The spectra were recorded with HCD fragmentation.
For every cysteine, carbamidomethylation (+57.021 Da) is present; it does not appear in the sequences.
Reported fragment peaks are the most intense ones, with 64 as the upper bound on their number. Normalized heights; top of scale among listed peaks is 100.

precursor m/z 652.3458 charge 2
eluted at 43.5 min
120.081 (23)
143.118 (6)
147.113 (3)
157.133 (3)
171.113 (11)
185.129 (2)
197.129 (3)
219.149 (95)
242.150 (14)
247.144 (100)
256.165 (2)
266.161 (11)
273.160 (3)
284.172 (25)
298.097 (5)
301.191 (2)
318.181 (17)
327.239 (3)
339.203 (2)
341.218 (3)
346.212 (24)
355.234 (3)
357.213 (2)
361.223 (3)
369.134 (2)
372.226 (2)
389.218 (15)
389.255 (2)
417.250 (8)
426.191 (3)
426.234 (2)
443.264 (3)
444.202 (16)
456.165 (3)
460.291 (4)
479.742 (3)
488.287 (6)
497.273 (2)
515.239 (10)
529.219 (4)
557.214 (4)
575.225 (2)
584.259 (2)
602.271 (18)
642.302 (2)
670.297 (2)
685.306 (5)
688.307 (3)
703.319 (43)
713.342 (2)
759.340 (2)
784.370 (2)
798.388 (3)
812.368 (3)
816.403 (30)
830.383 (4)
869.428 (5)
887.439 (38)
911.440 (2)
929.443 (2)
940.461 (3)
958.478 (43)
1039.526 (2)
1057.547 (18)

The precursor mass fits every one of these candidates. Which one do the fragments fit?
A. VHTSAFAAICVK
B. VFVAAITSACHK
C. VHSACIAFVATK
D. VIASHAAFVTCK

The answer is VFVAAITSACHK, option B. Compare the matched b and y ions: 1 for A, 15 for B, 1 for C and 1 for D.

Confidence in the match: 99%
Peak labels: 247.144 is b2 | 219.149 is a2 | 958.478 is y9 | 703.319 is y6 | 887.439 is y8 | 816.403 is y7 | 284.172 is y2 | 346.212 is b3 | 120.081 is imm(F) | 1057.547 is y10 | 602.271 is y5 | 318.181 is internal FVA | 444.202 is y3 | 389.218 is internal FVAA | 242.150 is internal VAA | 266.161 is y2-H2O | 171.113 is internal VA | 515.239 is y4 | 417.250 is b4 | 143.118 is internal VA-CO | 488.287 is b5 | 298.097 is internal CH | 869.428 is y8-H2O | 685.306 is y6-H2O | 460.291 is a5 | 426.191 is y3-H2O | 940.461 is y9-H2O | 355.234 is internal VAAI | 479.742 is y9++ | 157.133 is internal AI-CO | 147.113 is y1 | 456.165 is internal SACH | 798.388 is y7-H2O | 357.213 is internal AAIT | 584.259 is y5-H2O | 256.165 is internal AAI | 369.134 is internal ACH | 389.255 is a4 | 185.129 is internal AI | 1039.526 is y10-H2O